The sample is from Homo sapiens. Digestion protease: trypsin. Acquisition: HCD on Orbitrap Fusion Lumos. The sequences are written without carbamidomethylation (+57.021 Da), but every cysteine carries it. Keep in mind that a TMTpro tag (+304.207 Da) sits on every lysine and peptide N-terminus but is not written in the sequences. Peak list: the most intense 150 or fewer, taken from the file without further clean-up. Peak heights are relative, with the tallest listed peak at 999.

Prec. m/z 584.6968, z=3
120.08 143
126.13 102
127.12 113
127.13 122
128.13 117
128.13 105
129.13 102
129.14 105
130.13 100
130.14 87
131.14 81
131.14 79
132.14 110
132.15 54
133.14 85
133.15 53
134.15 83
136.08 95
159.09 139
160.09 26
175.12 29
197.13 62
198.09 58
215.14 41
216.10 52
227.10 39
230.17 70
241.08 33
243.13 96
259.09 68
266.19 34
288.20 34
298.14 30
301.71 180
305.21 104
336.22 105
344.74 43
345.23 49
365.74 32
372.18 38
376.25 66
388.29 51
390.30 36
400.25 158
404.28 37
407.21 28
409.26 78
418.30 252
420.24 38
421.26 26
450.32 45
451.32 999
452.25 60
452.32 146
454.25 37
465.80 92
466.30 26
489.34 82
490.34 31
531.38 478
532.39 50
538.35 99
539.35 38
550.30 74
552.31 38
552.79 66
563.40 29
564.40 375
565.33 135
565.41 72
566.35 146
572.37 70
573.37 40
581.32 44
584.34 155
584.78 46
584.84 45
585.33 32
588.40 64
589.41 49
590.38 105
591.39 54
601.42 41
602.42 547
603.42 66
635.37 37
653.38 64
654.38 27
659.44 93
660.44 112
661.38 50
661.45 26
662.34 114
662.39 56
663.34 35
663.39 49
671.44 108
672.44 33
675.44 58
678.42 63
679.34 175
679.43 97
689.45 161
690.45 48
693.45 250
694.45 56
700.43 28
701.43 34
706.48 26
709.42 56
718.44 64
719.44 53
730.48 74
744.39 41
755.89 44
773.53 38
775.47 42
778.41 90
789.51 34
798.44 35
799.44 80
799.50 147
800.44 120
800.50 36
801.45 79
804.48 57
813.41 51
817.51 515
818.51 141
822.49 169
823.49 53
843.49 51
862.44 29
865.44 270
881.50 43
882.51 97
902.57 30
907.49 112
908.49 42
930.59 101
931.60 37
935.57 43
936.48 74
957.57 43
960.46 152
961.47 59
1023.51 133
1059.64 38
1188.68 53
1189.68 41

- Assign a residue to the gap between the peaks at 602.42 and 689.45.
  Subtraction gives 87.03, which matches the residue mass of serine (S) (87.03).

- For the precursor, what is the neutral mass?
  In daltons, 1751.069, from (m/z − 1.00728) × 3.

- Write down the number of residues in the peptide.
  The peptide is 10 residues long.

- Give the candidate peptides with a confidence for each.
  LLASQLEEIK 99%

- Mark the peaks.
  451.32: y1, 564.40: y2, 693.45: y3, 822.49: y4, 935.57: y5, 418.30: b1, 531.38: b2, 602.42: b3, 689.45: b4, 817.51: b5, 930.59: b6, 1059.64: b7, 1188.68: b8, 675.44: y3-H2O, 804.48: y4-H2O, 671.44: b4-H2O, 799.50: b5-H2O, 390.30: a1, 661.45: a4, 789.51: a5, 198.09: internal SQ-H2O, 215.14: internal LE-CO, 216.10: internal SQ, 241.08: internal EE-H2O, 243.13: internal LE, 259.09: internal EE, 372.18: internal LEE, 305.21: cleaved tag, 126.13: reporter ion, 127.12: reporter ion, 127.13: reporter ion, 128.13: reporter ion, 128.13: reporter ion, 129.13: reporter ion, 129.14: reporter ion, 130.13: reporter ion, 130.14: reporter ion, 131.14: reporter ion, 131.14: reporter ion, 132.14: reporter ion, 132.15: reporter ion, 133.14: reporter ion, 133.15: reporter ion, 134.15: reporter ion, 452.32: y1 isotope, 532.39: b2 isotope, 565.41: y2 isotope, 603.42: b3 isotope, 672.44: b4-H2O isotope, 690.45: b4 isotope, 694.45: y3 isotope, 800.50: b5-H2O isotope, 818.51: b5 isotope, 823.49: y4 isotope, 931.60: b6 isotope, 1189.68: b8 isotope

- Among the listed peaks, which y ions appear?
  y1, y2, y3, y4 and y5.

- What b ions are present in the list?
  b1, b2, b3, b4, b5, b6, b7 and b8.

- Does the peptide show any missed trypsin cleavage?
  Zero.

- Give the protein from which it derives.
  Leucine zipper protein 1 (LUZP1, Q86V48), residues 335 to 344.